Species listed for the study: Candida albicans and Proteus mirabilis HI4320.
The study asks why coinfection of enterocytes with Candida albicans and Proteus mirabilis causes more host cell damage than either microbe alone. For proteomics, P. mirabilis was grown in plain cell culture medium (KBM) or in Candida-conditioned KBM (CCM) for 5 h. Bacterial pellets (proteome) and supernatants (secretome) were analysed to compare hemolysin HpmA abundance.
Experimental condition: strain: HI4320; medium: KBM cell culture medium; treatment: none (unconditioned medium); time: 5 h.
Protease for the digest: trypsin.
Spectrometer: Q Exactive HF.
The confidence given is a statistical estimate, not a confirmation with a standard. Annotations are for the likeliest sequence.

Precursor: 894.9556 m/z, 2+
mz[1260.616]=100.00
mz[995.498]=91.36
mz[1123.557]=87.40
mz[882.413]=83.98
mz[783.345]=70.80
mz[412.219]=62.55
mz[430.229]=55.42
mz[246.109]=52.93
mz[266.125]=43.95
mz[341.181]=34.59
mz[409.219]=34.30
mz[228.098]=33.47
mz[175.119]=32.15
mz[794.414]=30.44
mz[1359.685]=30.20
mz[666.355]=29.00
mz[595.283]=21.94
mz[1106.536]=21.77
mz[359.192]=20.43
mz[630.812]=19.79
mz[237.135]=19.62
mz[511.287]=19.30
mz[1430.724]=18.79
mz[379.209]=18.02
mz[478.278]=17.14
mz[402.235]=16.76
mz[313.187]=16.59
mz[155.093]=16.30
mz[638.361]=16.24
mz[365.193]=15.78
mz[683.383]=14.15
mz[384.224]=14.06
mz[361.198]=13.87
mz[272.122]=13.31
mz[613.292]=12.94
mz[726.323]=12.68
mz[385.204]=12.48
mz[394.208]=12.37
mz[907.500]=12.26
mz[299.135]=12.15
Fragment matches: 175.12 is y1, 228.10 is b3-H2O, 237.14 is internal-VH, 246.11 is b3, 266.13 is internal-HQ, 341.18 is b4-H2O, 359.19 is b4, 365.19 is internal-VHQ, 379.21 is internal-HQI, 402.24 is a5, 409.22 is y3, 412.22 is b5-H2O, 430.23 is b5, 478.28 is internal-VHQI, 511.29 is b6-H2O, 595.28 is y5, 630.81 is y11 2+, 638.36 is a7, 666.36 is b7, 726.32 is y6, 783.35 is y7, 794.41 is b8, 882.41 is y8, 907.50 is b9, 995.50 is y9, 1106.54 is y10-NH3, 1123.56 is y10, 1260.62 is y11, 1359.69 is y12, 1430.72 is y13
Proposed sequence: SGTLAVHQIVGMGEAYR
Reliability: 99%
Theoretical neutral mass: 1787.8989 Da
Error: -1.2 ppm
Bonds covered: 12 of 16
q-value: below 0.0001
Protein: Cysteine desulfurase IscS (iscS, B4EZU8)
Protein's organism: Proteus mirabilis
Measured neutral mass: 1787.897 Da
Order not shown by the fragments: S1-T3, G13-E14, A15-Y16